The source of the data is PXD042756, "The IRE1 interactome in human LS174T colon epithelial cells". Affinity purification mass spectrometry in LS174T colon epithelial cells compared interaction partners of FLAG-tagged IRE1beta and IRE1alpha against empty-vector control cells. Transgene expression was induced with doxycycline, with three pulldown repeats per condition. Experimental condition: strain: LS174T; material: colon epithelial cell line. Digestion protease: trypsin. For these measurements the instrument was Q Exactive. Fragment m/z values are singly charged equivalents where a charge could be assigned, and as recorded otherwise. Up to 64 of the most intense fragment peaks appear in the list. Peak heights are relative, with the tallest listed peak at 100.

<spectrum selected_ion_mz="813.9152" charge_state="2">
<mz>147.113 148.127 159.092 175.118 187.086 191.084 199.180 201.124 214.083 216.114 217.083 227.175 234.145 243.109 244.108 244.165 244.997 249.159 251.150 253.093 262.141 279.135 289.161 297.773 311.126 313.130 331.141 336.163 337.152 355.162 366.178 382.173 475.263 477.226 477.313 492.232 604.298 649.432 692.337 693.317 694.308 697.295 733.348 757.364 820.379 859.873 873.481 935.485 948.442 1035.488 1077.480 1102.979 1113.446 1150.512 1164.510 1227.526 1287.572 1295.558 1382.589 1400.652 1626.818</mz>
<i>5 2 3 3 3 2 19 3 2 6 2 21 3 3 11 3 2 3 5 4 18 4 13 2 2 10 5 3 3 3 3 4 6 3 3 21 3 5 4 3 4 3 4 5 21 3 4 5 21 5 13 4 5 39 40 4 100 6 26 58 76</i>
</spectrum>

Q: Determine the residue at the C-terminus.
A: Lysine [K].

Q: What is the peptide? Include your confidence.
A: LILHDDEVTVTEDK - 0.99

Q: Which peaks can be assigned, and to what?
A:
y11: 1287.572
p: 1626.818
y12: 1400.652
y10: 1150.512
b2: 227.175
y4: 492.232
a2: 199.180
y2: 262.141
b8: 935.485
y1: 147.113
int. LH: 251.150
y9: 1035.488
y13²⁺: 757.364
int. HD: 253.093
y6: 692.337
int. VT: 201.124
b4: 477.313
int. LHD: 366.178

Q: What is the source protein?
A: Large ribosomal subunit protein P1 (RPLP1, P05386), residues 14 to 27.

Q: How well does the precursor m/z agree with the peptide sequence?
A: +0.6 ppm, based on a calculated m/z of 813.9147.

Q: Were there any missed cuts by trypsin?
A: No site was missed.